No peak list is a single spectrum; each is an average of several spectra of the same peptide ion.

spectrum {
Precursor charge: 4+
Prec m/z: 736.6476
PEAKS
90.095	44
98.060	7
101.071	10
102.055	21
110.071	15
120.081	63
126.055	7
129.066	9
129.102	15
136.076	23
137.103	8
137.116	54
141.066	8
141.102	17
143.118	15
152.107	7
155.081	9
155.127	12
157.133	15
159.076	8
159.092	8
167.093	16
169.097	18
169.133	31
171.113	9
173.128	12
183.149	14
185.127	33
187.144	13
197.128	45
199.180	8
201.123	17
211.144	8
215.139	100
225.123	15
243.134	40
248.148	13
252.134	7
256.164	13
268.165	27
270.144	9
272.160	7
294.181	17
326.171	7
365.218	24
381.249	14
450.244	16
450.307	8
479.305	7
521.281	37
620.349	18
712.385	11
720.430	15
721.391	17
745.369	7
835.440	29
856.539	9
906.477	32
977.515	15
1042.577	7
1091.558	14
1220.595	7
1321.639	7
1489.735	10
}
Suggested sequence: ELLPPVALLEK[Carbamidomethyl]FPATENAANTVAH[Carbamidomethyl]AR[Carbamidomethyl] - long shot, 20%; alternatively ELLPPVALLE[Carbamidomethyl]K[Carbamidomethyl]FPATENAANTVAHAR[Carbamidomethyl] - long shot, 15%; alternatively ELLPPVALLE[Carbamidomethyl]KFPATENAANTVAH[Carbamidomethyl]AR[Carbamidomethyl] - long shot, 15%
These differ only in where the modification sits.
What each peak is under the best match: [(102.06, "a1"), (110.07, "imm H"), (120.08, "imm F"), (215.14, "a2"), (225.12, "b2-H2O"), (243.13, "b2"), (252.13, "internal-PAT-H2O"), (268.17, "internal-PVA"), (270.14, "internal-PAT"), (272.16, "internal-TVA"), (294.18, "internal-PPV"), (365.22, "internal-PPVA"), (381.25, "internal-PVAL"), (720.43, "b7")]

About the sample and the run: Species sampled: Escherichia coli. The fragments were produced by HCD.